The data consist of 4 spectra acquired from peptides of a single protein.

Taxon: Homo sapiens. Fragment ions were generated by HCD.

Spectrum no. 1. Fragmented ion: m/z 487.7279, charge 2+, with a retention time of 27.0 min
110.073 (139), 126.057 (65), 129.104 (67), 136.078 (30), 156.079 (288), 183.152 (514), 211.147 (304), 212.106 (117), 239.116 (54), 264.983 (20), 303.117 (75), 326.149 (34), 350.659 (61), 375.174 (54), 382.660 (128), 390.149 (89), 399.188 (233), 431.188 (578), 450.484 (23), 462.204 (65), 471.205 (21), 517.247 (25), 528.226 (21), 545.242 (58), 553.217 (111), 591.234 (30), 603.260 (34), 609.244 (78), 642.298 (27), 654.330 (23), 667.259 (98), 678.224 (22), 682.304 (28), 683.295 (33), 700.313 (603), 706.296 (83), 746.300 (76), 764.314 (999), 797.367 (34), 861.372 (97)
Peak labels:
y1 156.079
y2 303.117
y3 390.149
y4 553.217
y5 667.259
y6 764.314
y6++ 382.660
y7 861.372
y7++ 431.188
b2 211.147
y2-CH4SO 239.116
y3-CH4SO 326.149
y5-CH4SO 603.260
y6-CH4SO 700.313
y6-H2O 746.300
y6-CH4SO++ 350.659
y7-CH4SO 797.367
y7-CH4SO++ 399.188
b6-H2O 654.330
a2 183.152
int PN 212.106
int PNY 375.174
int PNYS 462.204
int PNYSM(ox) 609.244
int PPNYSM(ox) 706.296
imm(H) 110.073
imm(Y) 136.078
Shortlist:
  LPPNYSM(ox)H	confident, 99%

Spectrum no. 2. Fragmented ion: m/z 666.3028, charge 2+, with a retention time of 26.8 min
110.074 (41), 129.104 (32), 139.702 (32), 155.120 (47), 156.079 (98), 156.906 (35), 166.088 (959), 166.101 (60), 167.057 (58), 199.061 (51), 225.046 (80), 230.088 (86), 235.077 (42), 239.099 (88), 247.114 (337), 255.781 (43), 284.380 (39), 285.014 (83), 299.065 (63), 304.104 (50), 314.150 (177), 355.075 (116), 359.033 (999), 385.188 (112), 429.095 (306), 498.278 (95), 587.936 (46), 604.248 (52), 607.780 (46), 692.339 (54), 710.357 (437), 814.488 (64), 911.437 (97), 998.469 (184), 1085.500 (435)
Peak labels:
y1 156.079
y3 314.150
y4 385.188
y5 498.278
y7 710.357
y9 911.437
y10 998.469
y11 1085.500
b2 247.114
y7-H2O 692.339
b6-H2O 604.248
imm(H) 110.074
Shortlist:
  VM(ox)SSSNPDLAGTH	confident, 99%

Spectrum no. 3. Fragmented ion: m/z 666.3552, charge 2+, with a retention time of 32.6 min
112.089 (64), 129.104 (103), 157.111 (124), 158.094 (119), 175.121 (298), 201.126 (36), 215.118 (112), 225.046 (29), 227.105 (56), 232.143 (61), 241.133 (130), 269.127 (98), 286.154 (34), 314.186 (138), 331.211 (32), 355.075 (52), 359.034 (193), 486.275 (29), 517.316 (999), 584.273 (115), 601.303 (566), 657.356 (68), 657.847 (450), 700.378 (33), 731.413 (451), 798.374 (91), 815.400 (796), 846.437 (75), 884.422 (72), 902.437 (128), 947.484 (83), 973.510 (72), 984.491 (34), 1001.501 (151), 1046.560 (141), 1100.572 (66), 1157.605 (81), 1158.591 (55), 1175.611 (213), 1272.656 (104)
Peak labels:
y1 175.121
y2 232.143
y3 331.211
y5 517.316
y7 731.413
y8 846.437
y9 947.484
y10 1046.560
y11 1175.611
b2 286.154
b4 486.275
b5 601.303
b6 700.378
b7 815.400
b8 902.437
b9 1001.501
b10 1100.572
b11 1157.605
y1-H2O 157.111
y1-NH3 158.094
y2-NH3 215.118
y3-NH3 314.186
y11-NH3 1158.591
b2-NH3 269.127
b5-NH3 584.273
b7-NH3 798.374
b8-H2O 884.422
a9 973.510
precursor-H2O++ 657.356
precursor-NH3++ 657.847
int VT 201.126
imm(R-NH3) 112.089
Shortlist:
  REVTDVDSVVGR	confident, 99%

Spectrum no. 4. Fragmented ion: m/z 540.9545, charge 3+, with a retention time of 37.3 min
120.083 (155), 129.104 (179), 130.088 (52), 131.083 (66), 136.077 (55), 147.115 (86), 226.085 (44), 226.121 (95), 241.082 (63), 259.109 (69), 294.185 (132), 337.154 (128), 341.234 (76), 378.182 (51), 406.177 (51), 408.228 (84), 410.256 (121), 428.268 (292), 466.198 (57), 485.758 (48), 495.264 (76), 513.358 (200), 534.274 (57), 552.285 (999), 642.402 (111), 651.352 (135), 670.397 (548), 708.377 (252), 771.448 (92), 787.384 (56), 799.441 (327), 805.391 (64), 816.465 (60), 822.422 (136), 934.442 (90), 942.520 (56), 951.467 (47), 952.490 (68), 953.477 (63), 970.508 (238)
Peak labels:
y1 147.115
y2 294.185
y3 408.228
y4 495.264
y5 552.285
y6 651.352
y7 708.377
y8 822.422
y9 951.467
b3 341.234
b4 428.268
b6 670.397
b7 799.441
b9 970.508
b9++ 485.758
y1-H2O 129.104
y1-NH3 130.088
y5-H2O 534.274
y8-NH3 805.391
y9-NH3 934.442
b4-H2O 410.256
b9-H2O 952.490
b9-NH3 953.477
a6 642.402
a7 771.448
int GSN 259.109
int GSNF 406.177
imm(F) 120.083
Shortlist:
  RALSLEENGVGSNFK	confident, 99%

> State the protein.
Dedicator of cytokinesis protein 8 (DOCK8, Q8NF50).